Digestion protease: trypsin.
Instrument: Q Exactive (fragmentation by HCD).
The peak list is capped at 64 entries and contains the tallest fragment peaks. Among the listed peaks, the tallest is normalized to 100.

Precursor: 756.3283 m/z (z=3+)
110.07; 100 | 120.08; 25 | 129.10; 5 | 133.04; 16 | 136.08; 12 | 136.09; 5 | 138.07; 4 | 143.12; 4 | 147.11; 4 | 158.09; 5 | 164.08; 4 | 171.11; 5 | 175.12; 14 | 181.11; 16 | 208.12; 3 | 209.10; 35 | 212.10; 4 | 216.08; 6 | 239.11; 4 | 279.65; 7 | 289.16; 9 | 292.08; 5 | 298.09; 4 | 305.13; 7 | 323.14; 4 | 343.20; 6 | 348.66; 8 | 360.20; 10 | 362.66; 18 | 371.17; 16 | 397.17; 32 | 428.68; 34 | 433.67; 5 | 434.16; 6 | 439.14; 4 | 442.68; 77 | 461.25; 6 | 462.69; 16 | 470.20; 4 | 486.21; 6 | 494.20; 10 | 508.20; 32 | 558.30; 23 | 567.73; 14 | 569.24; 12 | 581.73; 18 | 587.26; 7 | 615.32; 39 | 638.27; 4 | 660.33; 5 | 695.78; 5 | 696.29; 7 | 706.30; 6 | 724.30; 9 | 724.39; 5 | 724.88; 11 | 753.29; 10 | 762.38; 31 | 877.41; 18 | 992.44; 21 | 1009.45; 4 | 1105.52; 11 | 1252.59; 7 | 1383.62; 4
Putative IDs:
1) HANYTHC[+57.0215]MFLDDFGPTAGGR	99%
Elemental formula: C98H139N29O30S2; Monoisotopic mass: 2265.9684 Da; Explained intensity: 75%; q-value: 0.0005; Observed mass: 2265.963 Da; Residues the ladder does not order: H1-A2
Matched peaks:
- 110.07: imm. H
- 442.68: b7++
- 615.32: y7+
- 209.10: b2+
- 508.20: b8++
- 762.38: y8+
- 120.08: imm. F
- 558.30: y6+
- 992.44: y10+
- 362.66: b6++
- 877.41: y9+
- 581.73: b9++
- 181.11: a2+
- 133.04: imm. C(cam)
- 175.12: y1+
- 569.24: b5-H2O+
- 136.08: imm. Y
- 1105.52: y11+
- 360.20: y4+
- 753.29: b12++
- 289.16: y3+
- 305.13: b3-H2O+
- 279.65: y6++
- 1252.59: y12+
- 696.29: b11++ M+1
- 587.26: b5+
- 486.21: b4+
- 706.30: b6-H2O+
- 461.25: y5+
- 434.16: b7-NH3++
- 695.78: b11++
- 292.08: int(C[+57.0215]M)
- 158.09: y1-NH3+
- 433.67: b7-H2O++
- 439.14: int(C[+57.0215]MF)
- 323.14: b3+
- 638.27: b10++
- 1383.62: y13+
- 239.11: int(TH)
- 298.09: int(HC[+57.0215])